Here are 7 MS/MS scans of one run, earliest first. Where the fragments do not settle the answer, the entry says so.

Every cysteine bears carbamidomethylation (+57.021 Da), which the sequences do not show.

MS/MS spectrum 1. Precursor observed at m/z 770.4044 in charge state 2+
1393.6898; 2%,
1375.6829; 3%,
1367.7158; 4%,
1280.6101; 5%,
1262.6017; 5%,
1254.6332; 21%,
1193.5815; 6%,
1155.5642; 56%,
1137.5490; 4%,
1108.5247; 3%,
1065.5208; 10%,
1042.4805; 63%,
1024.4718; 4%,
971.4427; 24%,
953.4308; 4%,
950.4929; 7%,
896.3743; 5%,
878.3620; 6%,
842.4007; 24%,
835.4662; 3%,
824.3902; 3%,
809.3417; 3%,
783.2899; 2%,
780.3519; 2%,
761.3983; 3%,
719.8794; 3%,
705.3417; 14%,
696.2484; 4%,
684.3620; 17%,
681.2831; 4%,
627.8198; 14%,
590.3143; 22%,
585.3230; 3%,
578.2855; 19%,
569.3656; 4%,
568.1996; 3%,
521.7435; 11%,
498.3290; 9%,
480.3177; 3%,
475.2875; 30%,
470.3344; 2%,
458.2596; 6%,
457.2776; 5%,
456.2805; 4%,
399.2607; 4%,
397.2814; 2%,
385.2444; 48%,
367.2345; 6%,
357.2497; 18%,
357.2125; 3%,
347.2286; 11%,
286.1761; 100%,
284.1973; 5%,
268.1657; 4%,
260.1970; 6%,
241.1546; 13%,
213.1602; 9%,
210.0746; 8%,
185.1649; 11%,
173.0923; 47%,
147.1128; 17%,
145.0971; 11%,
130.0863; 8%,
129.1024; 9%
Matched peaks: 147.1128 is y1, 260.1970 is y2, 347.2286 is y3, 475.2875 is y4, 590.3143 is y5, 705.3417 is y6, 842.4007 is y7, 971.4427 is y8, 1042.4805 is y9, 521.7435 is y9^2, 1155.5642 is y10, 578.2855 is y10^2, 1254.6332 is y11, 627.8198 is y11^2, 1367.7158 is y12, 684.3620 is y12^2, 719.8794 is y13^2, 173.0923 is b2, 286.1761 is b3, 385.2444 is b4, 498.3290 is b5, 569.3656 is b6, 835.4662 is b8, 950.4929 is b9, 1065.5208 is b10, 1193.5815 is b11, 1280.6101 is b12, 1393.6898 is b13, 129.1024 is y1-H2O, 130.0863 is y1-NH3, 457.2776 is y4-H2O, 458.2596 is y4-NH3, 824.3902 is y7-H2O, 953.4308 is y8-H2O, 1024.4718 is y9-H2O, 1137.5490 is y10-H2O, 268.1657 is b3-H2O, 367.2345 is b4-H2O, 480.3177 is b5-H2O, 1262.6017 is b12-H2O, 1375.6829 is b13-H2O, 145.0971 is a2, 357.2497 is a4, 470.3344 is a5, 761.3983 is precursor-H2O^2, 185.1649 is LV-CO internal, 213.1602 is LV internal, 284.1973 is ALV internal, 397.2814 is ALVI internal
Rank 1: TALVIAEHDN[Deamidated]QSIK (0.99)

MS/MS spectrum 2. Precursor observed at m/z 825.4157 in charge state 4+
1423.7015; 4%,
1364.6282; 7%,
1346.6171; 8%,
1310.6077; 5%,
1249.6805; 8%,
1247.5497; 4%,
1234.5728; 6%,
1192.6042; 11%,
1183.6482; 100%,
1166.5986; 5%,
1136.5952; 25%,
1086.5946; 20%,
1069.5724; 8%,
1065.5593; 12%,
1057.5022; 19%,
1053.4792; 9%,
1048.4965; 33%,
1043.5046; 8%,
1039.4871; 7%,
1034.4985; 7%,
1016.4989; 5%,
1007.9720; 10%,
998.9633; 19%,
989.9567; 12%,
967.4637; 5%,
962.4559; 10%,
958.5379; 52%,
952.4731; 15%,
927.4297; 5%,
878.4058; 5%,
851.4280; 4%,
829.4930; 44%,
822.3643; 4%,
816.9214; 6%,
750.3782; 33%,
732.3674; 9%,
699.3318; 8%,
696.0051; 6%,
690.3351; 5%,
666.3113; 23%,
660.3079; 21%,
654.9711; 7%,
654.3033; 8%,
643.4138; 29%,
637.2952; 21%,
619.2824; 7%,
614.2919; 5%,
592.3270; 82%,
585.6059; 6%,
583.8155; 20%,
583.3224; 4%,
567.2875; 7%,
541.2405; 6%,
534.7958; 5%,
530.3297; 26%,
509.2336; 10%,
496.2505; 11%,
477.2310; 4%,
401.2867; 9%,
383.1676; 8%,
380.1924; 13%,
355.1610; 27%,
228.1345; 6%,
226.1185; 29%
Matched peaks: 401.2867 is y3, 530.3297 is y4, 643.4138 is y5, 829.4930 is y6, 958.5379 is y7, 1086.5946 is y8, 1183.6482 is y9, 592.3270 is y9^2, 380.1924 is b3, 509.2336 is b4, 637.2952 is b5, 750.3782 is b6, 962.4559 is b8, 614.2919 is b16^3, 1007.9720 is b18^2, 1057.5022 is b19^2, 1234.5728 is b22^2, 1069.5724 is y8-NH3, 534.7958 is y8-H2O^2, 583.3224 is y9-H2O^2, 583.8155 is y9-NH3^2, 619.2824 is b5-H2O, 732.3674 is b6-H2O, 998.9633 is b18-H2O^2, 1048.4965 is b19-H2O^2, 226.1185 is PQ internal, 355.1610 is PQE internal, 541.2405 is PQEW internal
Rank 1: EIHEQIPDTHLVM[Oxidation]HGSSSVPQEWLEIIR as its M+2 isotope (0.99)

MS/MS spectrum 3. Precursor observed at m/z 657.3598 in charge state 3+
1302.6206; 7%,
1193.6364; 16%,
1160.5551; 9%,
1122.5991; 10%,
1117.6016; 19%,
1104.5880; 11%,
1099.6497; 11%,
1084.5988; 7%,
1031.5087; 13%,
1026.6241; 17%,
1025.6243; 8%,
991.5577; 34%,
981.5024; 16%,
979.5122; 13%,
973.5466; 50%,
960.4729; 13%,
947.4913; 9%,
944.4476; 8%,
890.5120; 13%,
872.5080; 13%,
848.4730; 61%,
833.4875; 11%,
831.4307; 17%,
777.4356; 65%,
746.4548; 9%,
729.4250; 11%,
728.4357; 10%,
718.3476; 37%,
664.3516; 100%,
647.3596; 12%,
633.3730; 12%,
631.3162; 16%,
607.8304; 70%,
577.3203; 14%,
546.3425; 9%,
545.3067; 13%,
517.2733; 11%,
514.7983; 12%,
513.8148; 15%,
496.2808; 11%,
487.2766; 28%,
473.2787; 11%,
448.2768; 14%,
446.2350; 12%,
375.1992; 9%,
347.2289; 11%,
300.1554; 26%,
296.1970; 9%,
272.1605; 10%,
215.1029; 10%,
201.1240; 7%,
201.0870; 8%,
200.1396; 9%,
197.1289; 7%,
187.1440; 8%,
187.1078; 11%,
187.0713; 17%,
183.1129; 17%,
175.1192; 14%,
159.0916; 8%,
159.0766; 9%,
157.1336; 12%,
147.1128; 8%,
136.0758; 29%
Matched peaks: 147.1128 is y1, 347.2289 is y3, 448.2768 is y4, 577.3203 is y5, 664.3516 is y6, 777.4356 is y7, 848.4730 is y8, 979.5122 is y9, 183.1129 is b2, 296.1970 is b3, 546.3425 is b5, 633.3730 is b6, 746.4548 is b7, 833.4875 is b8, 890.5120 is b9, 991.5577 is b10, 496.2808 is b10^2, 1122.5991 is b11, 1193.6364 is b12, 973.5466 is b10-H2O, 487.2766 is b10-H2O^2, 1104.5880 is b11-H2O, 159.0766 is GT internal, 201.1240 is SL internal, 272.1605 is AIS internal
Rank 1: [Delta:H(2)C(2)]-VGILHSLSGTMAISETSLK (0.75)

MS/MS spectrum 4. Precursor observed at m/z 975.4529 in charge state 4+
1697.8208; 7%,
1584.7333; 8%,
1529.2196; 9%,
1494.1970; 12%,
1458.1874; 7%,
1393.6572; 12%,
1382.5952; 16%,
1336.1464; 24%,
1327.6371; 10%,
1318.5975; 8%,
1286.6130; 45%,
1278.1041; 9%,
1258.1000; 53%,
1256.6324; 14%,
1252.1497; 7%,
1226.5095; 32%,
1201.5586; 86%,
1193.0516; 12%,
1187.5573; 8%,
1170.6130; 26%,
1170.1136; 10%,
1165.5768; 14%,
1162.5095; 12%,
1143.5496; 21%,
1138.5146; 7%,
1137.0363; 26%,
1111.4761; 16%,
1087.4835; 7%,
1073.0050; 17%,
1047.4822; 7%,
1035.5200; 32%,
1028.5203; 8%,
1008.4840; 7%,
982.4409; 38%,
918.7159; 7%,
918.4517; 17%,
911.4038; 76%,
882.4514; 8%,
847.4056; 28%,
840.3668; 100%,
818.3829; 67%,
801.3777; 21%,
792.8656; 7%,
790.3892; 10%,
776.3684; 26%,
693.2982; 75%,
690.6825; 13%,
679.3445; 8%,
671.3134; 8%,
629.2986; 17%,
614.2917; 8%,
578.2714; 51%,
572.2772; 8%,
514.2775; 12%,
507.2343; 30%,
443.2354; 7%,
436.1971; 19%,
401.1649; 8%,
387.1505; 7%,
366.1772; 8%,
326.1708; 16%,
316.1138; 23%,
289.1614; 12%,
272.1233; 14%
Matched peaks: 289.1614 is y2, 436.1971 is y3, 507.2343 is y4, 578.2714 is y5, 693.2982 is y6, 840.3668 is y7, 911.4038 is y8, 982.4409 is y9, 1111.4761 is y10, 1226.5095 is y11, 1382.5952 is y13, 366.1772 is b3, 614.2917 is b5, 671.3134 is b6, 818.3829 is b7, 1028.5203 is b9, 1143.5496 is b10, 572.2772 is b10^2, 1256.6324 is b11, 679.3445 is b12^2, 1008.4840 is b17^2, 1073.0050 is b18^2, 1137.0363 is b19^2, 1201.5586 is b20^2, 801.3777 is b20^3, 1258.1000 is b21^2, 1286.6130 is b22^2, 1336.1464 is b23^2, 1393.6572 is b24^2, 1458.1874 is b25^2, 1529.2196 is b27^2, 443.2354 is y4-CH4SO, 629.2986 is y6-CH4SO, 776.3684 is y7-CH4SO, 847.4056 is y8-CH4SO, 1047.4822 is y10-CH4SO, 1162.5095 is y11-CH4SO, 1318.5975 is y13-CH4SO, 1193.0516 is b20-NH3^2, 1278.1041 is b22-NH3^2, 1327.6371 is b23-NH3^2, 790.3892 is a7, 272.1233 is GVD internal, 316.1138 is DEA internal, 326.1708 is PLD internal, 387.1505 is EQE internal, 401.1649 is GVDE internal
Rank 1: LHDTFGFPLDLTQDVCREQEIGVDEAAFDAAM[Oxidation]NR as its M+2 isotope (0.99)

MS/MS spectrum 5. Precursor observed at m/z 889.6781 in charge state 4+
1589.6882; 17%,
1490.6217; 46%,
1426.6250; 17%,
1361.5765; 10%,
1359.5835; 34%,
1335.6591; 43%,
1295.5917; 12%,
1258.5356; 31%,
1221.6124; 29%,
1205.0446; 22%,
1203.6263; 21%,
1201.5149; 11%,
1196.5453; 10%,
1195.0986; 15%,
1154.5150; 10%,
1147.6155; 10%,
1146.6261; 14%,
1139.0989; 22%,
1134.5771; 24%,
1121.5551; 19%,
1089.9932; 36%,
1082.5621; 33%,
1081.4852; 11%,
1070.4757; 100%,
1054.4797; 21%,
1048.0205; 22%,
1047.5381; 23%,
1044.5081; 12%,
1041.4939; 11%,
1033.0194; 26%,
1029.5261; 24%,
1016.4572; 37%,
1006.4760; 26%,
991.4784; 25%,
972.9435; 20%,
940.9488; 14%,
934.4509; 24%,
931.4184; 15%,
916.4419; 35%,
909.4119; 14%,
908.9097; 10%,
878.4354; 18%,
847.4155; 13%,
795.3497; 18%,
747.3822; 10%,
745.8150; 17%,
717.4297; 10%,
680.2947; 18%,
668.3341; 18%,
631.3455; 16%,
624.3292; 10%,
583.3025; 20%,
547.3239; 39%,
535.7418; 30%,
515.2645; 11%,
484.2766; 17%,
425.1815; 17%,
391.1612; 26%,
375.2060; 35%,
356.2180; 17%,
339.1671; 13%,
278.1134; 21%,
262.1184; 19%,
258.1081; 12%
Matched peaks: 375.2060 is y3, 583.3025 is y5, 1070.4757 is y10, 535.7418 is y10^2, 1201.5149 is y11, 1258.5356 is y12, 1359.5835 is y13, 680.2947 is y13^2, 1490.6217 is y14, 745.8150 is y14^2, 1589.6882 is y15, 795.3497 is y15^2, 908.9097 is y17^2, 972.9435 is y19^2, 1016.4572 is y20^2, 1089.9932 is y21^2, 356.2180 is b3, 484.2766 is b4, 631.3455 is b5, 847.4155 is b7, 934.4509 is b8, 1047.5381 is b9, 1006.4760 is y10-CH4SO, 1295.5917 is y13-CH4SO, 1426.6250 is y14-CH4SO, 940.9488 is y19-CH4SO^2, 1081.4852 is y21-NH3^2, 916.4419 is b8-H2O, 1029.5261 is b9-H2O, 909.4119 is y17^2 iso1
Rank 1: IELQFSESLVTQFSGANLVMTGMPGM[Oxidation]ADHAPMK as its M+2 isotope (0.95)

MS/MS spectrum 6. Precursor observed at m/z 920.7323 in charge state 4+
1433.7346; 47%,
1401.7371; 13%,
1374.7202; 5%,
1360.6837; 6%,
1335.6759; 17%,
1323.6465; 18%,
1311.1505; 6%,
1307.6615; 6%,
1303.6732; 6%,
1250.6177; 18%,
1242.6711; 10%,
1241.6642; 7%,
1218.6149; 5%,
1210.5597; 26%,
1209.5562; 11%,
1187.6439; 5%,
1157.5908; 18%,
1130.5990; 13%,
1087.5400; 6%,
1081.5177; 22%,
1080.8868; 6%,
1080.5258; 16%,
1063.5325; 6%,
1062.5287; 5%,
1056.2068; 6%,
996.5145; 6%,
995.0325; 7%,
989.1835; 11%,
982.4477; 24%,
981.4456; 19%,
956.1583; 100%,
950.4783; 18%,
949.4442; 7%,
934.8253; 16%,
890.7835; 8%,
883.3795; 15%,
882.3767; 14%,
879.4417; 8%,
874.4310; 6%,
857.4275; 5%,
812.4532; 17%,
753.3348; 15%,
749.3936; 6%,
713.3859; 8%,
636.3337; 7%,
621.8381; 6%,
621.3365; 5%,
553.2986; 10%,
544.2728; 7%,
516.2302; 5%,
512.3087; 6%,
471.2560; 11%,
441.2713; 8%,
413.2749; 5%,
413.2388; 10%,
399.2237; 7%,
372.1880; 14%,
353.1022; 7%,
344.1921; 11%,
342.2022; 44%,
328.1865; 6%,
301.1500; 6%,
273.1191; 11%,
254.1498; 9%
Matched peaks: 879.4417 is y8, 950.4783 is y9, 1087.5400 is y10, 544.2728 is y10^2, 636.3337 is y12^2, 1157.5908 is y21^2, 1250.6177 is y23^2, 1335.6759 is y25^2, 890.7835 is y25^3, 1433.7346 is y27^2, 956.1583 is y27^3, 989.1835 is y28^3, 1056.2068 is y30^3, 342.2022 is b3, 441.2713 is b4, 512.3087 is b5, 713.3859 is b7, 812.4532 is b8, 1218.6149 is y23-CH4SO^2, 1303.6732 is y25-CH4SO^2, 1401.7371 is y27-CH4SO^2, 413.2749 is a4, 254.1498 is PVG internal, 273.1191 is ASN internal, 301.1500 is SNV internal, 328.1865 is EVV internal, 372.1880 is VASN internal, 399.2237 is EVVA internal, 553.2986 is PVGLGE internal
Rank 1: IEVVASNVPVGLGEPLFDRLDADIAHAMM[Oxidation]GINAVK as its M+2 isotope (0.55) / IEVVASNVPVGLGEPLFDRLDADIAHAM[Oxidation]MGINAVK as its M+2 isotope (0.35)
The site of the modification is ambiguous.

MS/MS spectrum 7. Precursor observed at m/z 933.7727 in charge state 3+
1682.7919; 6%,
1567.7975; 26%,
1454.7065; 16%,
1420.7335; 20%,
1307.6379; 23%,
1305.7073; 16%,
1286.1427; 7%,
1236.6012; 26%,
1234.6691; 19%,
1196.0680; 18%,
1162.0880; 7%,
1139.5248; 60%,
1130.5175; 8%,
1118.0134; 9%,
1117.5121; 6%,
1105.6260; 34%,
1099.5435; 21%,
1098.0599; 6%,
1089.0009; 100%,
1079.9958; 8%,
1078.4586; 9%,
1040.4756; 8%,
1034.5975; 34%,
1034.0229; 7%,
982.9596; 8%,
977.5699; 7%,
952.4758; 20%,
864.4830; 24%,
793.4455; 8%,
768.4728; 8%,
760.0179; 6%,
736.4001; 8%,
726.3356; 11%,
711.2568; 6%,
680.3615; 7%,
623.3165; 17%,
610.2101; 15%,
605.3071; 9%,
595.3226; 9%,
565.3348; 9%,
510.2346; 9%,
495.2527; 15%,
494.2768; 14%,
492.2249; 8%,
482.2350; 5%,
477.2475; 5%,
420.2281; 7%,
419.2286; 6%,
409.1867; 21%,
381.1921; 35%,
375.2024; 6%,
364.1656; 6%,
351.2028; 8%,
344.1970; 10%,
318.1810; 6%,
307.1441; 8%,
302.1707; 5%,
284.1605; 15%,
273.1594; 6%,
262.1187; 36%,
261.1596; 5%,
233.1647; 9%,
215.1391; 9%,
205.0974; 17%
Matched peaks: 351.2028 is y3, 495.2527 is y5, 736.4001 is y7, 952.4758 is y9, 1099.5435 is y10, 1236.6012 is y11, 1307.6379 is y12, 1454.7065 is y13, 1567.7975 is y14, 982.9596 is y19^2, 1040.4756 is y20^2, 1139.5248 is y22^2, 1196.0680 is y23^2, 205.0974 is b2, 262.1187 is b3, 409.1867 is b4, 623.3165 is b6, 1089.0009 is b21^2, 420.2281 is y4-H2O, 477.2475 is y5-H2O, 1130.5175 is y22-H2O^2, 605.3071 is b6-H2O, 1079.9958 is b21-H2O^2, 381.1921 is a4, 595.3226 is a6, 215.1391 is IT internal, 233.1647 is FI-CO internal, 261.1596 is FI internal, 318.1810 is GFI internal, 419.2286 is GFIT internal
Rank 1: GFGFITPDD[Dehydrated]GGADLFAHFSEIQGSGFK (0.50) / GFGFITPDDGGAD[Dehydrated]LFAHFSEIQGSGFK (0.30)
The site of the modification is ambiguous.

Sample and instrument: Sample from Cupriavidus necator H16. Conditions of this sample: strain: H16 (DSM 428); genome: GCA_000009285.2; material: whole cells; setting: chemostat steady state; medium: minimal medium, ammonium limitation (fructose carbon source); dilution rate: 0.25 per hour. Peptides were produced with trypsin as the protease. Tandem mass spectra were obtained on Q Exactive HF by means of HCD fragmentation.